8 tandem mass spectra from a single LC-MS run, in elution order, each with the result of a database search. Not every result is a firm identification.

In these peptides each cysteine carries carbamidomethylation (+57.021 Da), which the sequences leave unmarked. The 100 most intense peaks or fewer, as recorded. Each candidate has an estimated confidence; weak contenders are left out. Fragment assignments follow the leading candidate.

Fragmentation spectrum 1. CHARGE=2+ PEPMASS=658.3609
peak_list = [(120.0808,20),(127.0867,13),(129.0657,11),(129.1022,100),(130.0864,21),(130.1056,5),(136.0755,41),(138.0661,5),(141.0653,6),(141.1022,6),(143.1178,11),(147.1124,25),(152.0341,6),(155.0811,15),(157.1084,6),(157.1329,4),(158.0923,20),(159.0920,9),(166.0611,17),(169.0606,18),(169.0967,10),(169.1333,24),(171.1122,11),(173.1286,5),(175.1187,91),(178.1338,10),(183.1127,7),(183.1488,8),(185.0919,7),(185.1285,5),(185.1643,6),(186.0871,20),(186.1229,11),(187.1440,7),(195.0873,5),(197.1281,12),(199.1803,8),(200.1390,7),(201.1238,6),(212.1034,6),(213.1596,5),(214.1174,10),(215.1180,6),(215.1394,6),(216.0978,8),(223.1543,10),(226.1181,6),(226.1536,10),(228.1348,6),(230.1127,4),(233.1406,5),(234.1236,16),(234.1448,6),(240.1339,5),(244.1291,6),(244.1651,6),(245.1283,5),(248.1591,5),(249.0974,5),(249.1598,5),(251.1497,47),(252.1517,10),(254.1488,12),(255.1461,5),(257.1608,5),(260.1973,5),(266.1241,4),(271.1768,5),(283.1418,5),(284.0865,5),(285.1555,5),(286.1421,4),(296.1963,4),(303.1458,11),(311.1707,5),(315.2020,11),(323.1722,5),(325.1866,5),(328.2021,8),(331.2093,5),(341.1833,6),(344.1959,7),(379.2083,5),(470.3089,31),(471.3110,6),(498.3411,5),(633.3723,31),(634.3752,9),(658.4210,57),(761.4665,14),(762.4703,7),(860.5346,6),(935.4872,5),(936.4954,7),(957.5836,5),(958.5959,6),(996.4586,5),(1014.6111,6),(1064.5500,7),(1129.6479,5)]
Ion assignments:
| m/z | ion |
|---|---|
| 175.1187 | y1 |
| 470.3089 | y4 |
| 633.3723 | y5 |
| 761.4665 | y6 |
| 860.5346 | y7 |
| 957.5836 | y8 |
| 1014.6111 | y9 |
| 186.0871 | b2 |
| 157.1084 | y1-H2O |
| 257.1608 | y2-NH3 |
| 169.0606 | b2-NH3 |
| 284.0865 | b3-NH3 |
| 158.0923 | a2 |
| 254.1488 | internal GPV |
| 296.1963 | internal PVV |
| 136.0755 | imm. Y |
| 471.3110 | y4 isotope |
| 634.3752 | y5 isotope |
| 762.4703 | y6 isotope |
Proposed sequence: GQDGPVKYPVVR with an M+1 precursor
Assignment confidence: 0.99

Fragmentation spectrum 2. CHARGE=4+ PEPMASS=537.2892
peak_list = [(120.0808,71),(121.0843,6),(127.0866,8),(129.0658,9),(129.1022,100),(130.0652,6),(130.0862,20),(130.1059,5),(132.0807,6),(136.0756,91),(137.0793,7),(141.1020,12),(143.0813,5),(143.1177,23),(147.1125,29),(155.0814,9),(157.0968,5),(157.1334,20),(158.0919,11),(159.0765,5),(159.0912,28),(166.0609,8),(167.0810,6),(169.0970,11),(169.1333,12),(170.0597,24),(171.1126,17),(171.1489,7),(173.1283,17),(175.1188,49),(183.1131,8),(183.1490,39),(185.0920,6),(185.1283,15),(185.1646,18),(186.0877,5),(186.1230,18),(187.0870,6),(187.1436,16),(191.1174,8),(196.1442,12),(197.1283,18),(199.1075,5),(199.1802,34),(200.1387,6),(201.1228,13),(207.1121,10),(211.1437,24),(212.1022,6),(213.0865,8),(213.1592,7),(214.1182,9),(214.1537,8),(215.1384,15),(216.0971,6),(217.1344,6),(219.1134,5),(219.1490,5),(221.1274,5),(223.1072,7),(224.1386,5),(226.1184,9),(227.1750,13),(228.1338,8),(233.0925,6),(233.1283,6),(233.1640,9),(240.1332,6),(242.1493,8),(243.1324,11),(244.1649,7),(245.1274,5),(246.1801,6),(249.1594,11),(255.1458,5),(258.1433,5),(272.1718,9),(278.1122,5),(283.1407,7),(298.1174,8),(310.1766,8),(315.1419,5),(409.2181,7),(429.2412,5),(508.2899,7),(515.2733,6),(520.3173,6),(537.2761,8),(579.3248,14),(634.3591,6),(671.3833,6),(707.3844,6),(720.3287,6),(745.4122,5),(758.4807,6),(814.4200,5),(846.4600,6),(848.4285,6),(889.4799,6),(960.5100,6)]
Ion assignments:
| m/z | ion |
|---|---|
| 175.1188 | y1 |
| 409.2181 | y3 |
| 508.2899 | y4 |
| 579.3248 | y5 |
| 707.3844 | y6 |
| 720.3287 | b6 |
| 848.4285 | b7 |
| 158.0919 | y1-NH3 |
| 120.0808 | imm. F |
| 121.0843 | imm. F isotope |
Proposed sequence: ERETFGKPIIEHQAVSFR with an M+2 precursor
Assignment confidence: 0.85
Runners-up: anything else [0.15]

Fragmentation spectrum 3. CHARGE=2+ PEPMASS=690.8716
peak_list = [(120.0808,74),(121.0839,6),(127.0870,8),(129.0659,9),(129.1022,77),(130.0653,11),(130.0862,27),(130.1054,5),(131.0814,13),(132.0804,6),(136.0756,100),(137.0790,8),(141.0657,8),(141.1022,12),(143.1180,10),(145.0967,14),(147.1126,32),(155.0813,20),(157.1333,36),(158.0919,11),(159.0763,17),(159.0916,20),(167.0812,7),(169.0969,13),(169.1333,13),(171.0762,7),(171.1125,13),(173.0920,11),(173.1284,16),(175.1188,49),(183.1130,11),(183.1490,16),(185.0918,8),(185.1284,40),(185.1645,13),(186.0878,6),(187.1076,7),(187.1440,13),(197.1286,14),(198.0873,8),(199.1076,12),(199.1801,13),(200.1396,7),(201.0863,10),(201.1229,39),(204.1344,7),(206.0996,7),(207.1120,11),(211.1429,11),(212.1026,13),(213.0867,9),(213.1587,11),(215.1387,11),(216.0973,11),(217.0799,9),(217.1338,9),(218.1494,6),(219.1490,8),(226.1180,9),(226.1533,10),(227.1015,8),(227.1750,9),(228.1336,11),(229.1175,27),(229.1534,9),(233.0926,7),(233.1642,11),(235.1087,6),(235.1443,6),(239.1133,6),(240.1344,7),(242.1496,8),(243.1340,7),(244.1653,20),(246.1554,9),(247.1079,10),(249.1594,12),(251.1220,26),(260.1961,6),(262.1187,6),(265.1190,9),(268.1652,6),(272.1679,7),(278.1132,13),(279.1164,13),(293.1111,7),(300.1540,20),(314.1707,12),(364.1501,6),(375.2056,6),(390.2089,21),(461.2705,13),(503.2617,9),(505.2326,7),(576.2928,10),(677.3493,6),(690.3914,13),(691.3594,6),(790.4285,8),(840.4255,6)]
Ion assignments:
| m/z | ion |
|---|---|
| 147.1126 | y1 |
| 576.2928 | y5 |
| 677.3493 | y6 |
| 790.4285 | y7 |
| 185.1284 | b2 |
| 314.1707 | b3 |
| 129.1022 | y1-H2O |
| 130.0862 | y1-NH3 |
| 229.1534 | y2-NH3 |
| 157.1333 | a2 |
| 364.1501 | internal AEY |
| 136.0756 | imm. Y |
| 130.1054 | y1-H2O isotope |
| 137.0790 | imm. Y isotope |
Proposed sequence: LAEYILTNSEVK with an M+1 precursor
Assignment confidence: 0.75
Runners-up: anything else [0.25]

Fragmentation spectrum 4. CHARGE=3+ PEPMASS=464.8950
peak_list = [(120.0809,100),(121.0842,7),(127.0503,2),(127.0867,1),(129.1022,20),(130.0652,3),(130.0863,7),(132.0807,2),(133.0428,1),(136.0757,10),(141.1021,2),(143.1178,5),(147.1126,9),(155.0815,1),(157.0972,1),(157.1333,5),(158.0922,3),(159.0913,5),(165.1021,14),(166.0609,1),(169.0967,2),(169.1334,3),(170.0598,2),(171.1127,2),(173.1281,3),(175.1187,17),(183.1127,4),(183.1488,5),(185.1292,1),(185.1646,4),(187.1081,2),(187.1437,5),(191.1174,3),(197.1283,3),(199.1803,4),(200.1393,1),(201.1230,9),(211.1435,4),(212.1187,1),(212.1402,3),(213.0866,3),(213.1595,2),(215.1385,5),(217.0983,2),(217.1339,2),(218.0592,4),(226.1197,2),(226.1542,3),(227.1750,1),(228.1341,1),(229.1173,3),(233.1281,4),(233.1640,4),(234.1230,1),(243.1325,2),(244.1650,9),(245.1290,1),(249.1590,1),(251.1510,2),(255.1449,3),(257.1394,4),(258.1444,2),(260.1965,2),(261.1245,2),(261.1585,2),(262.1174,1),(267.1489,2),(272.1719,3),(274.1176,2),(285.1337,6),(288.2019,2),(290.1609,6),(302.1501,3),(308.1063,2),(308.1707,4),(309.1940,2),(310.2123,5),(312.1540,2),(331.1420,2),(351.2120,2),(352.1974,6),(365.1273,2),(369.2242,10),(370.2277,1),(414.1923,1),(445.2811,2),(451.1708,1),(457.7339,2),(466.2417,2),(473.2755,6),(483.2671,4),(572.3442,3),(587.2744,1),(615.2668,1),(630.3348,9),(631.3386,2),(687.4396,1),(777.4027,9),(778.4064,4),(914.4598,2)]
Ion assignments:
| m/z | ion |
|---|---|
| 175.1187 | y1 |
| 272.1719 | y2 |
| 369.2242 | y3 |
| 483.2671 | y4 |
| 630.3348 | y5 |
| 777.4027 | y6 |
| 914.4598 | y7 |
| 457.7339 | y7++ |
| 308.1063 | b2 |
| 365.1273 | b3 |
| 615.2668 | b5 |
| 158.0922 | y1-NH3 |
| 255.1449 | y2-NH3 |
| 351.2120 | y3-H2O |
| 352.1974 | y3-NH3 |
| 587.2744 | a5 |
| 308.1707 | internal GIH |
| 331.1420 | internal CGI |
| 120.0809 | imm. F |
| 133.0428 | imm. C(cam) |
| 121.0842 | imm. F isotope |
| 370.2277 | y3 isotope |
| 631.3386 | y5 isotope |
| 778.4064 | y6 isotope |
Proposed sequence: FCGIHFFNPPR with an M+1 precursor
Assignment confidence: 0.99

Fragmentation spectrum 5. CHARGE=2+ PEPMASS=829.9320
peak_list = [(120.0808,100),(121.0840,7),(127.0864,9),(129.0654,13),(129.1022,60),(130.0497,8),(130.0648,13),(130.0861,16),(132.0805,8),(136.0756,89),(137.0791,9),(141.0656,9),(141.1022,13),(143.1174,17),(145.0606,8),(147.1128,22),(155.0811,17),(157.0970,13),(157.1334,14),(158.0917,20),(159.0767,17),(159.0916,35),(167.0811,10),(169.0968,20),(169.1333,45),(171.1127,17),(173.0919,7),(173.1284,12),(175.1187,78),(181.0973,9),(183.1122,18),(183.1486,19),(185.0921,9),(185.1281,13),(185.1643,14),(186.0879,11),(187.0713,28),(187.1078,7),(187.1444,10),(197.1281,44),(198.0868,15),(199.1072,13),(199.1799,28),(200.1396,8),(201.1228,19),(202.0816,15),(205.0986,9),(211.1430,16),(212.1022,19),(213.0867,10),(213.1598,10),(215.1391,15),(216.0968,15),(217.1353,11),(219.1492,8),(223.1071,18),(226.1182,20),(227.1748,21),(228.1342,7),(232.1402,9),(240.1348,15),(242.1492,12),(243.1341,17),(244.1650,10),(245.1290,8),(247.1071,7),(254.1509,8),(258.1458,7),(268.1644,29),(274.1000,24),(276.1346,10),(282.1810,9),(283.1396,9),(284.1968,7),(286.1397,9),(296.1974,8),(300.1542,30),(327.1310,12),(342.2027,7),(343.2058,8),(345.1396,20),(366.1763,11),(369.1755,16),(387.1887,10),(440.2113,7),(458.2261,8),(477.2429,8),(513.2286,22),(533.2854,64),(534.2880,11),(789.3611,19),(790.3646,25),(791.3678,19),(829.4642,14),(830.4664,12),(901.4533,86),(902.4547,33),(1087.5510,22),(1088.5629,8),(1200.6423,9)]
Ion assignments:
| m/z | ion |
|---|---|
| 175.1187 | y1 |
| 232.1402 | y2 |
| 533.2854 | y5 |
| 901.4533 | y9 |
| 1087.5510 | y11 |
| 1200.6423 | y12 |
| 159.0767 | b2 |
| 216.0968 | b3 |
| 345.1396 | b4 |
| 458.2261 | b5 |
| 158.0917 | y1-NH3 |
| 141.0656 | b2-H2O |
| 198.0868 | b3-H2O |
| 327.1310 | b4-H2O |
| 440.2113 | b5-H2O |
| 254.1509 | internal PVG |
| 296.1974 | internal VPV |
| 300.1542 | internal GEI |
| 369.1755 | internal PVGD |
| 387.1887 | internal SGEI |
| 534.2880 | y5 isotope |
| 902.4547 | y9 isotope |
| 1088.5629 | y11 isotope |
Proposed sequence: ASGEILSVPVGDGMLGR with an M+1 precursor
Assignment confidence: 0.99

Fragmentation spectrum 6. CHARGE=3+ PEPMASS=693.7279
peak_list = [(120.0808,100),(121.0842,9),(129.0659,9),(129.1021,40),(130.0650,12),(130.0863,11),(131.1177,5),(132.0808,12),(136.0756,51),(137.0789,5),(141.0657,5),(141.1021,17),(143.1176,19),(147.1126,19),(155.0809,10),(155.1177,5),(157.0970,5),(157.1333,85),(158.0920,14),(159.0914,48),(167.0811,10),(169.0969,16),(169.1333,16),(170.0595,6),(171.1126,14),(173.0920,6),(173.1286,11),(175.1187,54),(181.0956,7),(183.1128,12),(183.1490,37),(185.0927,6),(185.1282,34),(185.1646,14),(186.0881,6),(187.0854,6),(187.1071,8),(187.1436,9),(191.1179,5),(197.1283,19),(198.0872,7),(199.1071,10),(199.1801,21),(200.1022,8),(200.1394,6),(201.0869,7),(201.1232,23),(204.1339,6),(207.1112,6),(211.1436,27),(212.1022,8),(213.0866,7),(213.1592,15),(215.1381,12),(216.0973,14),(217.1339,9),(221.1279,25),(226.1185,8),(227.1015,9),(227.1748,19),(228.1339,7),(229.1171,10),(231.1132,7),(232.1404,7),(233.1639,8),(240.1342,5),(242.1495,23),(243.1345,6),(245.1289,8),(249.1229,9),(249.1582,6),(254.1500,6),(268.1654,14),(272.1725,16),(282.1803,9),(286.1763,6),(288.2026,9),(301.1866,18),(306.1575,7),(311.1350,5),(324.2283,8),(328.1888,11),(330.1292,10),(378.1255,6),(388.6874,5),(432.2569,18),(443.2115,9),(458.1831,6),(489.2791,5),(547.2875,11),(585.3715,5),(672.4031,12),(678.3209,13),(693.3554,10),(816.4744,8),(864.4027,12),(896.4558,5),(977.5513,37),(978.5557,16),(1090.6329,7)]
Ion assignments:
| m/z | ion |
|---|---|
| 175.1187 | y1 |
| 272.1725 | y2 |
| 585.3715 | y5 |
| 672.4031 | y6 |
| 977.5513 | y9 |
| 489.2791 | y9++ |
| 1090.6329 | y10 |
| 185.1282 | b2 |
| 286.1763 | b3 |
| 158.0920 | y1-NH3 |
| 328.1888 | y6-NH3++ |
| 268.1654 | b3-H2O |
| 157.1333 | a2 |
| 282.1803 | internal IPA |
| 306.1575 | internal PAH |
| 324.2283 | internal LIP |
| 330.1292 | internal DDV |
| 443.2115 | internal DDVL |
| 120.0808 | imm. F |
| 121.0842 | imm. F isotope |
| 978.5557 | y9 isotope |
Proposed sequence: ALTFDDVLLIPAHSTVLPR with an M+1 precursor
Assignment confidence: 0.85
Runners-up: anything else [0.15]

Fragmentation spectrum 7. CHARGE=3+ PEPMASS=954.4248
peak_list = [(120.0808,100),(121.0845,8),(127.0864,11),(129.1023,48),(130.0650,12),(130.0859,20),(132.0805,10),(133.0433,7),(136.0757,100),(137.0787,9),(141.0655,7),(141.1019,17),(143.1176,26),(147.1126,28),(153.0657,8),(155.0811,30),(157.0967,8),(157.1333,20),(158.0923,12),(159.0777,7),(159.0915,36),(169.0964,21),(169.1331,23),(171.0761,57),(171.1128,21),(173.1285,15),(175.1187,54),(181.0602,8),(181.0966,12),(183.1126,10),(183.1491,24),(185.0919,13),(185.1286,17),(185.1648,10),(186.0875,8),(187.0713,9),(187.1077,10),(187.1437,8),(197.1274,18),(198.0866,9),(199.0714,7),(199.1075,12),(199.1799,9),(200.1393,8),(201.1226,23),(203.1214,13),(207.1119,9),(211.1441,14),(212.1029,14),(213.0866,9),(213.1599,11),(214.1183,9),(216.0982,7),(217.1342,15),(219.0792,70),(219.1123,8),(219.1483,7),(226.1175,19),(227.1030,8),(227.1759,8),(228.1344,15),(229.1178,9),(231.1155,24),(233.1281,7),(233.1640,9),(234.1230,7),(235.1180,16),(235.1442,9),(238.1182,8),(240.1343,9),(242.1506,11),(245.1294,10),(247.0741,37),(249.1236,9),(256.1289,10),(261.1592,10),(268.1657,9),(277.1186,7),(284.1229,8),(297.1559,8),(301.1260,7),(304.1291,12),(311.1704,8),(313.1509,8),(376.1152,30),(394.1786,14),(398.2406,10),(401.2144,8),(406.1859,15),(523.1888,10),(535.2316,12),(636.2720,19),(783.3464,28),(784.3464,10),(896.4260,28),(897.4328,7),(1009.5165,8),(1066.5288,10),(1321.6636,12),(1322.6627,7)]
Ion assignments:
| m/z | ion |
|---|---|
| 175.1187 | y1 |
| 406.1859 | y3 |
| 535.2316 | y4 |
| 636.2720 | y5 |
| 783.3464 | y6 |
| 896.4260 | y7 |
| 1009.5165 | y8 |
| 1066.5288 | y9 |
| 1321.6636 | y12 |
| 247.0741 | b2 |
| 376.1152 | b3 |
| 523.1888 | b4 |
| 158.0923 | y1-NH3 |
| 219.0792 | a2 |
| 198.0866 | internal GTG-H2O |
| 216.0982 | internal GTG |
| 238.1182 | internal PGT-H2O |
| 256.1289 | internal PGT |
| 313.1509 | internal PGTG |
| 120.0808 | imm. F |
| 133.0433 | imm. C(cam) |
| 136.0757 | imm. Y |
| 121.0845 | imm. F isotope |
| 137.0787 | imm. Y isotope |
| 784.3464 | y6 isotope |
| 897.4328 | y7 isotope |
| 1322.6627 | y12 isotope |
Proposed sequence: DMEFVQYHPTCMPGTGLLFTEACR with an M+1 precursor
Assignment confidence: 0.98

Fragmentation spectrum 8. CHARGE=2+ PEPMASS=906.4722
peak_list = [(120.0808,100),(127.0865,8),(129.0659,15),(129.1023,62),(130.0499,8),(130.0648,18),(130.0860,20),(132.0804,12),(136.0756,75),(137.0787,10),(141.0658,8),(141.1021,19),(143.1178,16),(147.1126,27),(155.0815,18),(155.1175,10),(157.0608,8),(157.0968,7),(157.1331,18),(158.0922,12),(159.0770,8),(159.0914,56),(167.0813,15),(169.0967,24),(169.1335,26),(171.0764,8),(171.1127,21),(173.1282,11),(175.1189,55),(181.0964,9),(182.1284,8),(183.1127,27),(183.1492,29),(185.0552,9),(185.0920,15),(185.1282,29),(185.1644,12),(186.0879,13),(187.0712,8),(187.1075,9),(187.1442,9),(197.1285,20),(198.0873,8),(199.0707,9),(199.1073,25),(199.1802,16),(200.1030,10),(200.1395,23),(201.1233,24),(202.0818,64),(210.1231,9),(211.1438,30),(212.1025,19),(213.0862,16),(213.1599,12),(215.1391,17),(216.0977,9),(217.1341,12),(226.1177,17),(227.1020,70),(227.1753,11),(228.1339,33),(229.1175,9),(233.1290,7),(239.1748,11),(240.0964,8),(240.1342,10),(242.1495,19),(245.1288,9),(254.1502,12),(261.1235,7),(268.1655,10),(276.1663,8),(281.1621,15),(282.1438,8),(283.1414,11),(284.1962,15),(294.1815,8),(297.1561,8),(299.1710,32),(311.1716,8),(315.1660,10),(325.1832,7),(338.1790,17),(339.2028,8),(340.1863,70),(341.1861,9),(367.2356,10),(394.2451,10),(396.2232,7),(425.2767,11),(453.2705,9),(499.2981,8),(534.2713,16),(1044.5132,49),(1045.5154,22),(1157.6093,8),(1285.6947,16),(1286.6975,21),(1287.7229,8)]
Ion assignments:
| m/z | ion |
|---|---|
| 175.1189 | y1 |
| 534.2713 | y4 |
| 1044.5132 | y9 |
| 202.0818 | b2 |
| 315.1660 | b3 |
| 158.0922 | y1-NH3 |
| 185.0552 | b2-NH3 |
| 297.1561 | b3-H2O |
| 1045.5154 | y9 isotope |
Proposed sequence: SNLPELIPNALDEMVR with an M+1 precursor
Assignment confidence: 0.70
Runners-up: anything else [0.30]

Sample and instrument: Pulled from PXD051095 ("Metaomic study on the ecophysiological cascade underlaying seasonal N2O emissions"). Bead-beating in TEAB/NaDOC/B-PER, TCA precipitation, urea, DTT/IAA, trypsin digestion, HLB SPE; nanoLC C18 150-min gradient on Q Exactive Plus, DDA top10 HCD. Recorded for this sample: organism: wastewater treatment plant microbial community; extract: total protein, tryptic peptides. Proteins were cut into peptides with trypsin. The spectra come from Q Exactive Plus, and fragmentation was by HCD.